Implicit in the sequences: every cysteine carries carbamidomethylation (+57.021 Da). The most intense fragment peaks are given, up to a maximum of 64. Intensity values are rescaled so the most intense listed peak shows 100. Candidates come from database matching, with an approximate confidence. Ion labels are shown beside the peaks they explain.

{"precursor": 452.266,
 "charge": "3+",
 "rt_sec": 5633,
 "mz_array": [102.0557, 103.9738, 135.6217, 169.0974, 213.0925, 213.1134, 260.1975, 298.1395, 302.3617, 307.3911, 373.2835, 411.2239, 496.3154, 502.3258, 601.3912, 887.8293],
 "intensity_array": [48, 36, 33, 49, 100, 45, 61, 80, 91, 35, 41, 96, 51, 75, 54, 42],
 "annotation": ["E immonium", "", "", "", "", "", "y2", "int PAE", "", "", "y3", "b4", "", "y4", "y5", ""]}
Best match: LPAEITEVELLK
Estimated confidence: fairly confident, 90%
Modifications: none | Chemical formula: C62H107N13O20 | Intensity explained: 49% | Bond coverage: 5 of 11 | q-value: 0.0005 | From protein: C-1-tetrahydrofolate synthase, mitochondrial (MIS1, P09440) | Location: 103-114 | Stretches of unproven order: L1-E4, I5-E7, L11-K12

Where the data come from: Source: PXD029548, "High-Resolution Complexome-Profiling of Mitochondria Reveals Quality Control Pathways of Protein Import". The sample is from Saccharomyces cerevisiae. The sample: material: isolated mitochondria; extract: digitonin-solubilised protein complexes, blue native gel slice; fraction: gel slice 113. The digesting enzyme was trypsin. Data acquired on Orbitrap Exploris 480.